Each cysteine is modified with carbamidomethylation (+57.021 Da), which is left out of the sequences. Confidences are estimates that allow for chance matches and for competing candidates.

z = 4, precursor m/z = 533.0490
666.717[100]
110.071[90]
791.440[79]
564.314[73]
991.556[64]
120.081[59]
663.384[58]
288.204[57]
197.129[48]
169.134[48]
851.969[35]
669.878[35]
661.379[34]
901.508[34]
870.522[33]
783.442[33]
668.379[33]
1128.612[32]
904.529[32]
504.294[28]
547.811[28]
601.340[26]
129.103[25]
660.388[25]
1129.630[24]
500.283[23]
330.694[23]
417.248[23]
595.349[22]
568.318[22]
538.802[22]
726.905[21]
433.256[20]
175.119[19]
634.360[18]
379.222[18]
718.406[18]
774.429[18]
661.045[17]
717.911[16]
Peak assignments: 175.119: y1, 288.204: y2, 417.248: y3, 564.314: y4, 663.384: y5, 791.440: y6, 904.529: y7, 991.556: y8, 1128.612: y9, 726.905: y12²⁺, 851.969: y14²⁺, 568.318: y14³⁺, 901.508: y15²⁺, 601.340: y15³⁺, 634.360: y16³⁺, 666.717: y17³⁺, 669.878: b12²⁺, 783.442: b14²⁺, 774.429: y6-NH3, 661.379: y11-NH3²⁺, 169.134: internal PV-CO, 197.129: internal PV, 433.256: internal PVVH, 660.388: internal PVVHLN, 110.071: immonium H, 120.081: immonium F
Possible identities:
* MPVVHLNPLHSLQVFEIR: 0.99
Mods: none; Calculated monoisotopic mass: 2128.1616 Da; Bond coverage: 14 of 17; Organism: Mus musculus; Order taken from the database: H5-L6, N7-L9

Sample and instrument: The analysed material came from Mus musculus. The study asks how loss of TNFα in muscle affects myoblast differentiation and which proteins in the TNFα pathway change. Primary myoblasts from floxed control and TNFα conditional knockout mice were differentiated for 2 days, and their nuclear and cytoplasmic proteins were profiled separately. Recorded for this sample: material: primary myoblasts; genotype: floxed control (Tnf flox); time: 2 days differentiation; extract: cytoplasmic protein fraction. Protein cleavage by trypsin. The spectra come from Orbitrap Exploris 480, and fragmentation was by HCD.